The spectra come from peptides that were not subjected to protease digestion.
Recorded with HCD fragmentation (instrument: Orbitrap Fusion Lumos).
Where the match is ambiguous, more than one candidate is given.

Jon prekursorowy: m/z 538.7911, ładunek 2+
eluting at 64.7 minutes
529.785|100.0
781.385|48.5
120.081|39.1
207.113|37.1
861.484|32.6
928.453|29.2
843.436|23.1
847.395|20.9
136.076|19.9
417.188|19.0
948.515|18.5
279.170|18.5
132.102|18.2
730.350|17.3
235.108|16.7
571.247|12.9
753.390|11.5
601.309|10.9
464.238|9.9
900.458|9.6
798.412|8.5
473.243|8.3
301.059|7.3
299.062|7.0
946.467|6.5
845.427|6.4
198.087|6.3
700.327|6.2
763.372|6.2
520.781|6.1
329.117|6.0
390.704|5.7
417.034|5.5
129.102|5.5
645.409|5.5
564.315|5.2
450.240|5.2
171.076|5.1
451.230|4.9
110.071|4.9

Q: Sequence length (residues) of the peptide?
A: 9 residues long.

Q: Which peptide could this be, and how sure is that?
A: QSSERPLFL
Probability correct: 99%
Not ruled out: none

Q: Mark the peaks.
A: 120.081 imm F, 132.102 y(1), 198.087 b(2)-18, 279.170 y(2), 390.704 b(7)-18(2+), 464.238 b(8)-18(2+), 473.243 b(8)(2+), 529.785 p-18(2+), 571.247 b(5)-17, 645.409 y(5), 781.385 b(7)-17, 798.412 b(7), 861.484 y(7), 928.453 b(8)-17, 948.515 y(8)
Another precursor seems to contribute: AYLEAIHNF (2+), giving 235.108 b(2), 417.188 y(3), 601.309 y(5), 730.350 y(6), 843.436 y(7)